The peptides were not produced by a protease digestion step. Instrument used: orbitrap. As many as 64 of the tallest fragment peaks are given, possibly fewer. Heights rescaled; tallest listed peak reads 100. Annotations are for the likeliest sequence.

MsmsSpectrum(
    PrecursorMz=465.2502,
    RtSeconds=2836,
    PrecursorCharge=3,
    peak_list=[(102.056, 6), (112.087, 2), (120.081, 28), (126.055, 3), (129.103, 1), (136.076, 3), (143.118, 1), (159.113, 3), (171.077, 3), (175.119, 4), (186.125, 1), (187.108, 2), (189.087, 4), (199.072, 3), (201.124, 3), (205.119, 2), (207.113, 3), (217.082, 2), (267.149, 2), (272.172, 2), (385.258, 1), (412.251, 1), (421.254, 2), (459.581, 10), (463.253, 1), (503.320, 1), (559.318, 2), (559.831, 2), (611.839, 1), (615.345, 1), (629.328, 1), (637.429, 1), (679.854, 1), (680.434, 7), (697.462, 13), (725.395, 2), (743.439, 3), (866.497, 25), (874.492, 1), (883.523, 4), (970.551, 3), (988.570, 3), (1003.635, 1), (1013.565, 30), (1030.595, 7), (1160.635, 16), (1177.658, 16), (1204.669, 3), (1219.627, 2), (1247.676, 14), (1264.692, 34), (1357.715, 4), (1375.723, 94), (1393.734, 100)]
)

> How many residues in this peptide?
Number of residues: 11.

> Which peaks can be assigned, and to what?
| m/z | ion |
|---|---|
| 175.119 | y1 |
| 272.172 | y2 |
| 385.258 | y3 |
| 697.462 | y5 |
| 883.523 | y7 |
| 1030.595 | y8 |
| 1177.658 | y9 |
| 1264.692 | y10 |
| 217.082 | b2 |
| 1219.627 | b10 |
| 680.434 | y5-NH3 |
| 866.497 | y7-NH3 |
| 1013.565 | y8-NH3 |
| 1160.635 | y9-NH3 |
| 1247.676 | y10-NH3 |
| 199.072 | b2-H2O |
| 102.056 | a1 |
| 189.087 | a2 |
| 459.581 | precursor-NH3+++ |
| 1393.734 | precursor |
| 112.087 | imm R-NH3 |
| 120.081 | imm F |

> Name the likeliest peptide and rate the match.
ESFFGERRIPR
Match confidence: 99%

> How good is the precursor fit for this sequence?
The error is +1.8 ppm relative to the theoretical m/z of 465.2494.

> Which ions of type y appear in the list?
y1, y2, y3, y5, y7, y8, y9 and y10.